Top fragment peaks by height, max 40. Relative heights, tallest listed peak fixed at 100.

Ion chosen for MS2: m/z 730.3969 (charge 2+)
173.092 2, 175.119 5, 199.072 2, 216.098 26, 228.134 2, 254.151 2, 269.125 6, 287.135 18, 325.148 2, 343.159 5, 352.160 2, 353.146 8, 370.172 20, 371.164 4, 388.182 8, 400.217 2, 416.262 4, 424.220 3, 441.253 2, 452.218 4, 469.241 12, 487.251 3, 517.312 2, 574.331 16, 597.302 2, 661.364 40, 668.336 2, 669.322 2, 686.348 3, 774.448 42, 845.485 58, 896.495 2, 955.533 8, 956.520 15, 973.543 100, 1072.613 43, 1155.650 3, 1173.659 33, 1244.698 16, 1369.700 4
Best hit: TNATVQALSGTGALR
Chance of being right: 0.99
Modified residues: none | Monoisotopic mass: 1458.7791 Da | Error: +0.1 ppm | Precursor neutral mass: 1458.779 Da
Identified fragments: 173.09 [int. AT]; 175.12 [y1]; 199.07 [b2-NH3]; 216.10 [b2]; 228.13 [int. VQ]; 269.13 [b3-H2O]; 287.14 [b3]; 370.17 [b4-H2O]; 388.18 [b4]; 400.22 [int. ATVQ]; 416.26 [y4]; 469.24 [b5-H2O]; 487.25 [b5]; 517.31 [y5]; 574.33 [y6]; 597.30 [b6-H2O]; 661.36 [y7]; 668.34 [b7-H2O]; 669.32 [b7-NH3]; 686.35 [b7]; 774.45 [y8]; 845.49 [y9]; 955.53 [y10-H2O]; 956.52 [y10-NH3]; 973.54 [y10]; 1072.61 [y11]; 1155.65 [y12-H2O]; 1173.66 [y12]; 1244.70 [y13]

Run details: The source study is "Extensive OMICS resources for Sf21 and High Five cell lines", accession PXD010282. Species listed for the study: Spodoptera frugiperda and Trichoplusia ni. Recorded for this sample: strain: High Five; material: cells; extract: tryptic peptides, high pH reversed-phase prefractionated; method: MaxQuant Andromeda peak list, HCD FTMS. Digestion enzyme: trypsin. Fragments with a clear isotope pattern were recalculated as singly charged ions.